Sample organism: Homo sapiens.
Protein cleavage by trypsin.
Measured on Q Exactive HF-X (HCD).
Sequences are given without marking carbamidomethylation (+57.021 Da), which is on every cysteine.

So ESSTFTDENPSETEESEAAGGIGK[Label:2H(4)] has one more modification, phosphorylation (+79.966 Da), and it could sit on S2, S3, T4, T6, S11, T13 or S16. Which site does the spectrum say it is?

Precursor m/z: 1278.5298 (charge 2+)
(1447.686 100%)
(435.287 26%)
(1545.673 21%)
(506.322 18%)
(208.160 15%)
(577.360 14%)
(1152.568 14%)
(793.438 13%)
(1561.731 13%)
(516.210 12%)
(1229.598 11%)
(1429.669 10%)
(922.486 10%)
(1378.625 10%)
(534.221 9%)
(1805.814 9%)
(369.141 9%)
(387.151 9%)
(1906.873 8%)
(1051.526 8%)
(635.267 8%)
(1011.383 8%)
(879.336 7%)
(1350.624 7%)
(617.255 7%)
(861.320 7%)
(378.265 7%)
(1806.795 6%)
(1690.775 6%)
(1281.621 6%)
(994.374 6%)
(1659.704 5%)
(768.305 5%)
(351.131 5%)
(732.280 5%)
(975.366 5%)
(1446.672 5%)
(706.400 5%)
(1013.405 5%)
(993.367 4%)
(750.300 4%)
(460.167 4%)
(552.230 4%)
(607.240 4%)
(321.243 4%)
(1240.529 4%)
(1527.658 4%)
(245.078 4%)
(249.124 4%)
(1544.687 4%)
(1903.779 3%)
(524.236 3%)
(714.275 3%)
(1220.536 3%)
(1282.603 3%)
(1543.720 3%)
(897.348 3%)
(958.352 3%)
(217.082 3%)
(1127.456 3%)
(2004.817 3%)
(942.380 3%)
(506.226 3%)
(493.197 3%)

The modification lies on S11, hence ESSTFTDENPS[Phospho]ETEESEAAGGIGK[Label:2H(4)]. What is seen for y12 at 1152.568 and y13 at 1281.621 fits S11 and does not fit T13. Supporting ion data: b9 at 1011.383, y15 at 1545.673 and y16 at 1659.704. Fit: S11, not T6. On the basis of y9 at 793.438, y10 at 922.486 and y12 at 1152.568, the site that fits is S11, not S16.

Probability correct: 99%
Annotation: 208.160 is y2, 217.082 is b2, 245.078 is internal DE, 249.124 is internal TF, 321.243 is y3, 378.265 is y4, 387.151 is b4-H2O, 435.287 is y5, 460.167 is internal TDEN, 506.322 is y6, 524.236 is a5, 534.221 is b5-H2O, 552.230 is b5, 577.360 is y7, 635.267 is b6-H2O, 706.400 is y8, 750.300 is b7-H2O, 768.305 is b7, 793.438 is y9, 879.336 is b8-H2O, 897.348 is b8, 922.486 is y10, 993.367 is b9-H2O, 994.374 is b9-NH3, 1011.383 is b9, 1051.526 is y11, 1152.568 is y12, 1281.621 is y13, 1350.624 is y14-H3PO4, 1447.686 is y15-H3PO4, 1527.658 is y15-H2O, 1545.673 is y15, 1561.731 is y16-H3PO4, 1659.704 is y16, 1690.775 is y17-H3PO4, 1805.814 is y18-H3PO4, 1903.779 is y18, 2004.817 is y19